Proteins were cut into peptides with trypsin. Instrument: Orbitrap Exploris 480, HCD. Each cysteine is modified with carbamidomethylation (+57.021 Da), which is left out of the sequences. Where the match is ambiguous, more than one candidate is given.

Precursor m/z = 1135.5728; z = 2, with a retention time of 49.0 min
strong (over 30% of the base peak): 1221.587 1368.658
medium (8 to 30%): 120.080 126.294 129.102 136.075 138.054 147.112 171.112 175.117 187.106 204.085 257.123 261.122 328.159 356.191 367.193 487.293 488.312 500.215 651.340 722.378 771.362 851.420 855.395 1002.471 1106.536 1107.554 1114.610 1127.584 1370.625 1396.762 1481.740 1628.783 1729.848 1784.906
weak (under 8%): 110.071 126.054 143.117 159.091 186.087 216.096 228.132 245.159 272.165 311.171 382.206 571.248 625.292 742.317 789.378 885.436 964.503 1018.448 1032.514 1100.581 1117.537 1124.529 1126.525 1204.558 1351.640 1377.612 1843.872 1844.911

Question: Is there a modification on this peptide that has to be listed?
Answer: None to report.

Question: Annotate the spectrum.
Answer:
- 147.112: y1
- 367.193: y3
- 651.340: y6
- 722.378: y7
- 851.420: y8
- 964.503: y9
- 1124.529: y10
- 1221.587: y11
- 1368.658: y12
- 1481.740: y13
- 1628.783: y14
- 1729.848: y15
- 1843.872: y16
- 171.112: b2
- 228.132: b3
- 356.191: b4
- 789.378: b8
- 129.102: y1-H2O
- 1106.536: y10-H2O
- 1204.558: y11-NH3
- 1351.640: y12-NH3
- 625.292: b7-NH3
- 771.362: b8-H2O
- 885.436: b9-NH3
- 1032.514: b10-NH3
- 143.117: a2
- 186.087: int. GQ
- 216.096: int. NT
- 257.123: int. AGQ
- 328.159: int. AGQA
- 500.215: int. PCIE
- 571.248: int. PCIEA
- 120.080: immonium F
- 136.075: immonium Y

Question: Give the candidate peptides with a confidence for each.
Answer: VAGQANTFIFPCIEAGNIGYK 0.99

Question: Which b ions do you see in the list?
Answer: b2, b3, b4 and b8.

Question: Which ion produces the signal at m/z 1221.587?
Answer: You are looking at y11 at m/z 1221.587, which corresponds to the last 11 residues (PCIEAGNIGYK), charge 1+.

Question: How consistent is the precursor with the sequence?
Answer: The error is +4.8 ppm relative to the theoretical m/z of 1135.5673.

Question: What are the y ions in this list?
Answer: y1, y3, y6, y7, y8, y9, y10, y11, y12, y13, y14, y15 and y16.